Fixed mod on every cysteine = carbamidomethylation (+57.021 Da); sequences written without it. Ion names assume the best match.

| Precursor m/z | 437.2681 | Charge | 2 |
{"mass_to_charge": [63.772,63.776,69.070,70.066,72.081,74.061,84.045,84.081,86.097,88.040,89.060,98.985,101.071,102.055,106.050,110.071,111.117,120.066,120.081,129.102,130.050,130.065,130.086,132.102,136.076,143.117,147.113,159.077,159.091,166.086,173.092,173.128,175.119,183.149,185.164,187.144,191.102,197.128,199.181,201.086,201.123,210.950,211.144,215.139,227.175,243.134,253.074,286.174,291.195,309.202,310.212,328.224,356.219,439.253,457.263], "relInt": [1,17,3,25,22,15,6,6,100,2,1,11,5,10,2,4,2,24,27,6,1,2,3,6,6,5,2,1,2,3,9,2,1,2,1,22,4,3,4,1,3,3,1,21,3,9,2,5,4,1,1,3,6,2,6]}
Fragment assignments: y1 +T (120.066); y2 +A (191.102); b2 +TL (215.139); b3 +I (328.224); b4 +E (457.263); y1-H2O (102.055); y2-H2O (173.092); y3-H2O (286.174); b2-H2O (197.128); b3-H2O (310.212); b4-H2O (439.253); a1 (74.061); a2 (187.144); int(LI-CO) (199.181); int(LI) (227.175); int(IE) (243.134); int(LIE) (356.219); imm E-H2O (84.045); imm L/I (86.097)
Sequence: TLIEILAT (probable, 95%)
Modifications: none
Elemental formula: C40H72N8O13
Theoretical neutral mass: 872.5219 Da
Bond coverage: 5 of 7
Measured neutral mass: 872.522 Da
Residues whose order the peaks leave open: T1-L2

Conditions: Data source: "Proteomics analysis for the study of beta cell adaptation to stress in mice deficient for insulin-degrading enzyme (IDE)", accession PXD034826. Organism of origin: Mus musculus. The sample: strain: NOD; material: pancreatic islets. Enzyme: trypsin. Measured on timsTOF. Where isotope peaks gave a fragment's charge, it was converted to its singly charged m/z.